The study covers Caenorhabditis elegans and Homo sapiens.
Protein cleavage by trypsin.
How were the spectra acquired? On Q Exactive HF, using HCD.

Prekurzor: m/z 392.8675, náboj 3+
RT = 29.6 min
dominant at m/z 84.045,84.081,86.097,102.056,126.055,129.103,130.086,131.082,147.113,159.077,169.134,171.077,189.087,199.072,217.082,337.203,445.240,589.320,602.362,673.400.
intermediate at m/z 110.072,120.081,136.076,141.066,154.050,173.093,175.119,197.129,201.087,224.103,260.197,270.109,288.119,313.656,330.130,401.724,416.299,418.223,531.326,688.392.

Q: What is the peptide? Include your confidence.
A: ESASEAADRLK (0.99)

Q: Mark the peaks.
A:
673.400  y6
189.087  a2
217.082  b2
147.113  y1
131.082  internal-SA-CO
445.240  y8++
129.103  y1-H2O
102.056  a1
337.203  y6++
602.362  y5
199.072  b2-H2O
84.045  Imm-E-H2O
84.081  Imm-K-NH3
86.097  Imm-L/I
159.077  internal-SA
130.086  y1-NH3
260.197  y2
531.326  y4
416.299  y3
270.109  b3-H2O
201.087  internal-EA
288.119  b3
141.066  internal-SA-H2O
173.093  internal-EA-CO
401.724  y7++

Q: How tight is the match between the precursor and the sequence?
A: A theoretical m/z of 392.8667 puts the error at +2.1 ppm.